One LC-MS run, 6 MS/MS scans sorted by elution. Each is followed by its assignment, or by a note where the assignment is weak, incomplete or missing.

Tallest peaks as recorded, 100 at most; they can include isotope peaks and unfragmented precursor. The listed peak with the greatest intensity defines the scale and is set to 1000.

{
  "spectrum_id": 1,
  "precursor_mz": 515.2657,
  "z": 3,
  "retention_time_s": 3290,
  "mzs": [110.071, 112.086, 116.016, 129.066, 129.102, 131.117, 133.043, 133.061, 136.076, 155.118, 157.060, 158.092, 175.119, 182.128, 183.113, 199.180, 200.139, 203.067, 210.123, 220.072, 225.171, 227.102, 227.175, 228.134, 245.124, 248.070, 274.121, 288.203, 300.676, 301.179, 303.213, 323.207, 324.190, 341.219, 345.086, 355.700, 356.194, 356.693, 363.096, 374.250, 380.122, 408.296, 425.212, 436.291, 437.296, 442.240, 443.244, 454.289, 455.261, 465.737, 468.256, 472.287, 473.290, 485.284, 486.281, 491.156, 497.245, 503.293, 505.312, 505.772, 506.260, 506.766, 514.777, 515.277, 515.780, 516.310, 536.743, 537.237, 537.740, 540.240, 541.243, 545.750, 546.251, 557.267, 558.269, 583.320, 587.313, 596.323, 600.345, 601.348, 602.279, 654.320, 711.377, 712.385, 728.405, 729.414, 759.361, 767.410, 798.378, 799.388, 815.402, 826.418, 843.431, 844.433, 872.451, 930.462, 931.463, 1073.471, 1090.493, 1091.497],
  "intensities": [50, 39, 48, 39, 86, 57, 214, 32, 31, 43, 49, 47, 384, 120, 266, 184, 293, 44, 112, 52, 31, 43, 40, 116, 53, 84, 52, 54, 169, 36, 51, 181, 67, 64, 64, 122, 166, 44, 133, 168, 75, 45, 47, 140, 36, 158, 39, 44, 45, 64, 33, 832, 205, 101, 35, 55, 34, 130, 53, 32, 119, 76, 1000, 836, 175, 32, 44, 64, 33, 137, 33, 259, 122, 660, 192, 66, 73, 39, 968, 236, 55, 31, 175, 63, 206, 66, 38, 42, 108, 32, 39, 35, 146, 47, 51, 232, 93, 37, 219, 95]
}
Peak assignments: 175.12 = y(1), 303.21 = y(2), 374.25 = y(3), 503.29 = y(4), 600.35 = y(5), 300.68 = y(5)^2+, 728.41 = y(6), 843.43 = y(7), 930.46 = y(8), 465.74 = y(8)^2+, 1090.49 = y(9), 545.75 = y(9)^2+, 228.13 = b(2), 341.22 = b(3), 158.09 = y(1)-17, 485.28 = y(4)-18, 583.32 = y(5)-17, 711.38 = y(6)-17, 355.70 = y(6)-18^2+, 356.19 = y(6)-17^2+, 1073.47 = y(9)-17, 536.74 = y(9)-18^2+, 537.24 = y(9)-17^2+, 210.12 = b(2)-18, 323.21 = b(3)-18, 324.19 = b(3)-17, 436.29 = b(4)-18, 596.32 = b(5)-18, 798.38 = b(7)-18, 200.14 = a(2), 199.18 = int. LI-28, 203.07 = int. SD, 227.10 = int. PE, 227.18 = int. LI, 248.07 = int. C[+57.0215]S, 274.12 = int. IC[+57.0215], 345.09 = int. C[+57.0215]SD-18, 363.10 = int. C[+57.0215]SD, 491.16 = int. C[+57.0215]SDQ, 112.09 = R-17 immonium, 133.04 = C(cam) immonium, 301.18 = y(5)^2+ iso1, 356.69 = y(6)-17^2+ iso1, 437.30 = b(4)-18 iso1, 537.74 = y(9)-17^2+ iso1, 546.25 = y(9)^2+ iso1, 601.35 = y(5) iso1, 712.39 = y(6)-17 iso1, 729.41 = y(6) iso1, 799.39 = b(7)-18 iso1, 844.43 = y(7) iso1, 931.46 = y(8) iso1, 1091.50 = y(9) iso1
Proposed sequence: QVLIC[+57.0215]SDQPEAKR
Chance of being right: 0.99
Error: -4.6 ppm
Order not fixed by the main ion series: Q1-V2

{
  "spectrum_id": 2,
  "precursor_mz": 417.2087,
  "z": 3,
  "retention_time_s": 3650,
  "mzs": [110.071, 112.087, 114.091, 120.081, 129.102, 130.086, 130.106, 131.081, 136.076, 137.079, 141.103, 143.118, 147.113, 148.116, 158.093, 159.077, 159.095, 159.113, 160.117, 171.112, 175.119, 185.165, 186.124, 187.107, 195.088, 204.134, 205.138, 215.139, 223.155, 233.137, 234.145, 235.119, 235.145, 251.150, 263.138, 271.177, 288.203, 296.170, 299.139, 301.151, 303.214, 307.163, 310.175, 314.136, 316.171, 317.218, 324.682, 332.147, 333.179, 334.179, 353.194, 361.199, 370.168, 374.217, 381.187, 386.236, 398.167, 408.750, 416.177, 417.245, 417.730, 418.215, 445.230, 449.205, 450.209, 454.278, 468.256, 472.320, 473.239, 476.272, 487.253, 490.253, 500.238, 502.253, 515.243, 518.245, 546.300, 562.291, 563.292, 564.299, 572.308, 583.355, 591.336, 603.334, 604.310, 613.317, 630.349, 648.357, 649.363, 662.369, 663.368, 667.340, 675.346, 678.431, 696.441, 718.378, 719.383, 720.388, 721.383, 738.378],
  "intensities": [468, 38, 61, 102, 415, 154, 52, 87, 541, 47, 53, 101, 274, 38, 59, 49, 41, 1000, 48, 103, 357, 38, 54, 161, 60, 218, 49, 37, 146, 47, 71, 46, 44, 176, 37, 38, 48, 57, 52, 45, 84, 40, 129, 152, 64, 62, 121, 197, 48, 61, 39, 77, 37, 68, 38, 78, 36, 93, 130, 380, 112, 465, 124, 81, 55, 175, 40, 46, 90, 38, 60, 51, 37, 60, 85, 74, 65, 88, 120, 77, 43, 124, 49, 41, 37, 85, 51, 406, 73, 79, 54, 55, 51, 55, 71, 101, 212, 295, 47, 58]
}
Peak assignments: 147.11 = y(1), 310.18 = y(2), 473.24 = y(3), 572.31 = y(4), 186.12 = b(2), 301.15 = b(3), 515.24 = b(5), 129.10 = y(1)-18, 130.09 = y(1)-17, 398.17 = b(4)-18, 487.25 = a(5), 136.08 = Y immonium, 130.11 = y(1)-18 iso1, 137.08 = Y immonium iso1, 148.12 = y(1) iso1
Proposed sequence: KGDDVYVYYK
Chance of being right: 0.90
Error: +1.3 ppm
Order not fixed by the main ion series: K1-G2, D4-V5

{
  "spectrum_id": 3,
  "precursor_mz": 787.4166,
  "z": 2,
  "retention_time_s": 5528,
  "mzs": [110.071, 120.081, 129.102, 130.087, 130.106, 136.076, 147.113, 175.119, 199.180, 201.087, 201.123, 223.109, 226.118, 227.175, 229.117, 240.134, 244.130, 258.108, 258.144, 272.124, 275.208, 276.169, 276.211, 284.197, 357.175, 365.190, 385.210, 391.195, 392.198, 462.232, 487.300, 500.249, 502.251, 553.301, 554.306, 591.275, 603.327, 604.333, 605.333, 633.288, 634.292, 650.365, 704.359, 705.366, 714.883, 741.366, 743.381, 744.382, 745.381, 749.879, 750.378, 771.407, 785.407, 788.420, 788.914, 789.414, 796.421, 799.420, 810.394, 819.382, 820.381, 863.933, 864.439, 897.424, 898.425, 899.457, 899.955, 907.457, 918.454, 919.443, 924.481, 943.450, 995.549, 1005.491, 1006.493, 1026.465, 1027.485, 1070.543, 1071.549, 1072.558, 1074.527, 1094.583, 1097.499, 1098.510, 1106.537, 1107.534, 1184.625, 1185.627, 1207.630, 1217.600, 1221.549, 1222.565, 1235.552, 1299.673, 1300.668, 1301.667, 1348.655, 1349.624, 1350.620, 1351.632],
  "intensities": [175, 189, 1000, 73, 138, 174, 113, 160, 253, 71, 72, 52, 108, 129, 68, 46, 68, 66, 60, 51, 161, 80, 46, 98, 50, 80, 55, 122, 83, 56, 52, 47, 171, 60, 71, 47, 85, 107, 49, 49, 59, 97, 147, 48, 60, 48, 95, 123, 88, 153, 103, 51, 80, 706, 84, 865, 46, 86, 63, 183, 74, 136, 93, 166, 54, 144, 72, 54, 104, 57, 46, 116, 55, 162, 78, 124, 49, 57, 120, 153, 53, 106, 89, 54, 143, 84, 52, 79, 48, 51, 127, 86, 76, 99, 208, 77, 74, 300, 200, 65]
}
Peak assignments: 147.11 = y(1), 275.21 = y(2), 553.30 = y(4), 1070.54 = y(8), 276.17 = b(2), 391.20 = b(3), 129.10 = y(1)-18, 130.09 = y(1)-17, 120.08 = F immonium, 136.08 = Y immonium, 130.11 = y(1)-18 iso1, 276.21 = y(2) iso1
Proposed sequence: FKDIFQEIYDKK
Chance of being right: 0.90
Error: -0.1 ppm
Order not fixed by the main ion series: F1-K2, F5-I8, Y9-D10

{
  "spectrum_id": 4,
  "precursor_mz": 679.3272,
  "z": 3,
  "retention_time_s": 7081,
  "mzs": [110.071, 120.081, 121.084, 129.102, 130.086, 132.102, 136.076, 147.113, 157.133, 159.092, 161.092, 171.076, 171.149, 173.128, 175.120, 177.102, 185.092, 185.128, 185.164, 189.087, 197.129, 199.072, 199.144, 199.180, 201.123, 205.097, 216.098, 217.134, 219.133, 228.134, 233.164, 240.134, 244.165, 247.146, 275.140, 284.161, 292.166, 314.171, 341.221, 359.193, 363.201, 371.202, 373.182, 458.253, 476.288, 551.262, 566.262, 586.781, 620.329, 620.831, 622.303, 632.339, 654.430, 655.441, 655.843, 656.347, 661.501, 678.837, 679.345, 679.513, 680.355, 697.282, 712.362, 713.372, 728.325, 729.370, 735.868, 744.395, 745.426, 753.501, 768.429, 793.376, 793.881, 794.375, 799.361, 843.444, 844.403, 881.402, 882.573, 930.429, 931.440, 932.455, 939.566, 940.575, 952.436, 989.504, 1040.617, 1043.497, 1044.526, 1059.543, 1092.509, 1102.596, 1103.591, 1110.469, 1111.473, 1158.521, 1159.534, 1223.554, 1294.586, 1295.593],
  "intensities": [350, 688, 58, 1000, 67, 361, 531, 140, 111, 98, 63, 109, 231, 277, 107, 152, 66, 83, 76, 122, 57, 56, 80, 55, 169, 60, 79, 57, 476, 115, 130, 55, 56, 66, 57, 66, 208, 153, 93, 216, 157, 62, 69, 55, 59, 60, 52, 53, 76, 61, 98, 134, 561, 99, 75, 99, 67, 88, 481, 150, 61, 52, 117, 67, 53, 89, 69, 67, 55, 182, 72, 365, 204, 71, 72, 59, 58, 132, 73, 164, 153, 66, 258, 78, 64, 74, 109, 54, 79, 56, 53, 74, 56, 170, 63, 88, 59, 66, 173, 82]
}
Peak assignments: 132.10 = y(1), 219.13 = y(2), 793.38 = y(7), 292.17 = b(2), 363.20 = b(3), 476.29 = b(4), 586.78 = b(10)^2+, 622.30 = b(11)^2+, 735.87 = b(13)^2+, 201.12 = y(2)-18, 728.33 = y(13)-18^2+, 275.14 = b(2)-17, 110.07 = H immonium, 136.08 = Y immonium, 794.38 = y(7) iso1
Proposed sequence: YKAISDELDHALNDMTSI
Chance of being right: 0.99
Error: +1.4 ppm
Order not fixed by the main ion series: Y1-K2, S5-H10, L12-N13, D14-T16

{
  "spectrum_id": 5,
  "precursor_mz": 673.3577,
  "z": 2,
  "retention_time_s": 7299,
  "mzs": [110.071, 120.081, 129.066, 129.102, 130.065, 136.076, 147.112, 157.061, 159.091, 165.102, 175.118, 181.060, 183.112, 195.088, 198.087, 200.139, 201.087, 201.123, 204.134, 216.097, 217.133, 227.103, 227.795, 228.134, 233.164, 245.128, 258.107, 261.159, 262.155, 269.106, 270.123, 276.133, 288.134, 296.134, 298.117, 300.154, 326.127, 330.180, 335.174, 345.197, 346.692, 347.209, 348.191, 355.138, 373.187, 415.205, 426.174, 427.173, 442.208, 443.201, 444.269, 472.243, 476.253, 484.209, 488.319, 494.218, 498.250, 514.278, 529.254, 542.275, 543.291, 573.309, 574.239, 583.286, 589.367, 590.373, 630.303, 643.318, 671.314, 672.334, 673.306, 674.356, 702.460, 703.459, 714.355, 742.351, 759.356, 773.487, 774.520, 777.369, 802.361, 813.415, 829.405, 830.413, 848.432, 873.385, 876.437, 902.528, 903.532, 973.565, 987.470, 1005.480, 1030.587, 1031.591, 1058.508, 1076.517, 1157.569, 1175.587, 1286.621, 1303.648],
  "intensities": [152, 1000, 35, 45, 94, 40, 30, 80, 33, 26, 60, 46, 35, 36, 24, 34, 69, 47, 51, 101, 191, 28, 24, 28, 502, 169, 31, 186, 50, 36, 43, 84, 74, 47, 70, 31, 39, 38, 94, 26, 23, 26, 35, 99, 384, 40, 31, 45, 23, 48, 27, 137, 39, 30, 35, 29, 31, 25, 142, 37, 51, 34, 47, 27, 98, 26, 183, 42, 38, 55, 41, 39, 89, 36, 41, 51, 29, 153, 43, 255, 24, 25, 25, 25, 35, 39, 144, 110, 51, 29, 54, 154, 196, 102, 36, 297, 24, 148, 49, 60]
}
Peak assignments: 175.12 = y(1), 488.32 = y(4), 589.37 = y(5), 773.49 = y(7), 902.53 = y(8), 973.57 = y(9), 1030.59 = y(10), 1058.51 = b(10), 298.12 = b(2)-18, 355.14 = b(3)-18, 426.17 = b(4)-18, 288.13 = a(2), 159.09 = W immonium, 590.37 = y(5) iso1, 903.53 = y(8) iso1, 1031.59 = y(10) iso1
Proposed sequence: EWGAEALTSLIR
Chance of being right: 0.90
Error: -2.2 ppm
Order not fixed by the main ion series: E1-W2, A6-L7, S9-L10

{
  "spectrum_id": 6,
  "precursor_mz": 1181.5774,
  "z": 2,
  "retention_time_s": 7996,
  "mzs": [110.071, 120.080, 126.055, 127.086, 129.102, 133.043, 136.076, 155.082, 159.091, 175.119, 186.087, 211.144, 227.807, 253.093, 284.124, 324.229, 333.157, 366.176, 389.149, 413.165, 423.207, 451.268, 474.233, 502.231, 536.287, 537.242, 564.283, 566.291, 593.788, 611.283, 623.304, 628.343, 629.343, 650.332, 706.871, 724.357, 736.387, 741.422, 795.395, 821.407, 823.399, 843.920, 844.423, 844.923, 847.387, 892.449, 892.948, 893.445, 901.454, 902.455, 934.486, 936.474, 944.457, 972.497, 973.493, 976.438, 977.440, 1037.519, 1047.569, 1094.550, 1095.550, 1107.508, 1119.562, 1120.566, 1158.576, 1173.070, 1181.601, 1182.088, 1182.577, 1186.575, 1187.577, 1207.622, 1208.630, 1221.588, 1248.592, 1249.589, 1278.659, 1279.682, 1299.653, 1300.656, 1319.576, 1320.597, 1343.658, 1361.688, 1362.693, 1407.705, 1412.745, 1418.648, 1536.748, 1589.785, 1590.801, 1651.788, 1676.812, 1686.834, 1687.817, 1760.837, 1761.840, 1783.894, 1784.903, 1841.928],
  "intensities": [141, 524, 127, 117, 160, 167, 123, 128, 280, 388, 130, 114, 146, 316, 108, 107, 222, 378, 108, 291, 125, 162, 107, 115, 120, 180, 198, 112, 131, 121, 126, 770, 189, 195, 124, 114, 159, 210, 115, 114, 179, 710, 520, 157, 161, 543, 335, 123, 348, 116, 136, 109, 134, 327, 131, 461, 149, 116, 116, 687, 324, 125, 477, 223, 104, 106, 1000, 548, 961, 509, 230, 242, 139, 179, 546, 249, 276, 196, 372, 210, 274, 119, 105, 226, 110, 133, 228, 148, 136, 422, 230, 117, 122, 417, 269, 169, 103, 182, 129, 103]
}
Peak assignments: 1319.58 = y(11), 1418.65 = y(12), 1760.84 = y(15), 129.10 = y(1)-18, 136.08 = Y immonium, 159.09 = W immonium, 1761.84 = y(15) iso1
Proposed sequence: WNSTLQTLVASYEAYEDLMK
Chance of being right: 0.75
Close rivals: another sequence or form 0.25
Likely also present: DHLPTPGEEPLILMC[+57.0215]GPPPMIQFAC[+57.0215]LPNLER (3+), giving 175.12 = y(1), 253.09 = b(2), 366.18 = b(3), 628.34 = y(5), 741.42 = y(6), 847.39 = b(8), 901.45 = y(7), 976.44 = b(9), 1119.56 = y(9), 1186.58 = b(11), 1299.65 = b(12), 1412.75 = b(13)

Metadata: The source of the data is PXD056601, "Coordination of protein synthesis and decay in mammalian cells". The sample material stems from Mus musculus. For digestion, trypsin was used. Tandem mass spectra were obtained on Orbitrap Exploris 480 by means of HCD fragmentation.